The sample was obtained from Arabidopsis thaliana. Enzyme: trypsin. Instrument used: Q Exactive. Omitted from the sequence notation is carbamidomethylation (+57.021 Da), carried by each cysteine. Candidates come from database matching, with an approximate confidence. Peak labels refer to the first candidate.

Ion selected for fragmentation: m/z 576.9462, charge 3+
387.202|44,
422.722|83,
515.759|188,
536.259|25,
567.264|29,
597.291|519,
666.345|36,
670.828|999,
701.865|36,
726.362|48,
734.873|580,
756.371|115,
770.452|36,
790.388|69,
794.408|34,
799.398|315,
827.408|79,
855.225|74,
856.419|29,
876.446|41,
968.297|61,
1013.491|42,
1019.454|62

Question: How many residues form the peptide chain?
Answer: Residue count: 13.

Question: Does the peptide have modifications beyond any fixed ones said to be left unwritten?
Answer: No modification to report.

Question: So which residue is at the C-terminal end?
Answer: Arginine, R.

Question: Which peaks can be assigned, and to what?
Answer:
387.202 → y6²⁺
422.722 → y7²⁺
515.759 → y8²⁺
597.291 → y9²⁺
670.828 → y10²⁺
734.873 → y11²⁺
799.398 → y12²⁺
536.259 → b4
756.371 → y6-NH3
827.408 → y7-NH3
1013.491 → y8-NH3
726.362 → y11-NH3²⁺
790.388 → y12-H2O²⁺

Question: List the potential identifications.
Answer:
- MEKFYWAPTREDR (prob. 99%)

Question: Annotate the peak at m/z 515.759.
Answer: m/z 515.759 = y8²⁺; the last 8 residues (WAPTREDR), charge 2+.

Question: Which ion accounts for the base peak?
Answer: At m/z 670.828 the ion is y10²⁺, which denotes the last 10 residues (FYWAPTREDR), charge 2+.

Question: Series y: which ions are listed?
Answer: y6, y7, y8, y9, y10, y11 and y12.

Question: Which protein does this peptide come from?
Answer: Ribulose bisphosphate carboxylase/oxygenase activase, chloroplastic (RCA, P10896), residues 300 to 312 (shared; other genes: 1).